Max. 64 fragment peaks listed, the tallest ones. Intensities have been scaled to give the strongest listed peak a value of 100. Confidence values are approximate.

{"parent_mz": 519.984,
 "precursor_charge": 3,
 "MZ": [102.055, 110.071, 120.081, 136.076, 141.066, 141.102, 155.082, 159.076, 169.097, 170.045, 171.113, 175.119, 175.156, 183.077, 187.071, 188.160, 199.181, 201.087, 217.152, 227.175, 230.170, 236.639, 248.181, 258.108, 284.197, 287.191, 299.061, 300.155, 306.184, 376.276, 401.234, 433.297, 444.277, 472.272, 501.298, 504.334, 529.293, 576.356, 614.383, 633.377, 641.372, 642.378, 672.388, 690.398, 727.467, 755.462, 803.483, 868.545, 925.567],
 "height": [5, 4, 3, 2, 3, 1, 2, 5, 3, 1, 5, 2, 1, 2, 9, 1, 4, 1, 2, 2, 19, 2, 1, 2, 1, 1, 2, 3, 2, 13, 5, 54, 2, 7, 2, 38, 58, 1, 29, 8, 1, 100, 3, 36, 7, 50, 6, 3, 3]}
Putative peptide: (+229.16)-GNAGLLLGEAGK(+229.16) (confidence 99%)
Modifications: a TMT 6/10/11-plex tag on the N-terminus and a TMT 6/10/11-plex tag on K12
Molecular formula: C63[13C]8H122N16[15N]2O20
Explained intensity: 94%
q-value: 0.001
From protein: Very long-chain specific acyl-CoA dehydrogenase, mitochondrial (ACADVL, P49748)
Protein positions: 496-507
Protein's organism: Homo sapiens
Observed mass: 1556.930 Da
Order taken from the database: none
Fragment annotation: {"immonium E": 102.055, "int(GE-CO)": 159.076, "int(GL)": 171.113, "int(EA-H2O)": 183.077, "int(GE)": 187.071, "int(LL-CO)": 199.181, "int(EA)": 201.087, "y2^2+": 217.152, "int(LL)": 227.175, "whole tag": 230.170, "int(GEA)": 258.108, "int(GLL)": 284.197, "b1": 287.191, "int(LGE)": 300.155, "y1": 376.276, "b2": 401.234, "y2": 433.297, "a3": 444.277, "b3": 472.272, "a4": 501.298, "y3": 504.334, "b4": 529.293, "a5": 614.383, "y4": 633.377, "b5": 642.378, "y5-H2O": 672.388, "y5": 690.398, "a6": 727.467, "b6": 755.462, "y6": 803.483, "b7": 868.545, "b8": 925.567}

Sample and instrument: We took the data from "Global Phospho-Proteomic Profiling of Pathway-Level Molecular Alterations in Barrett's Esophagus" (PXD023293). The origin of the sample is Homo sapiens. Sample details: material: esophageal biopsy; multiplexed: Barrett's esophagus, paired adjacent normal and non-Barrett's control biopsies. Protein cleavage by trypsin. What were the spectra measured on? Q Exactive HF-X. Peaks come from MaxQuant's processed lists, in which most multiply charged fragments are given as 1+.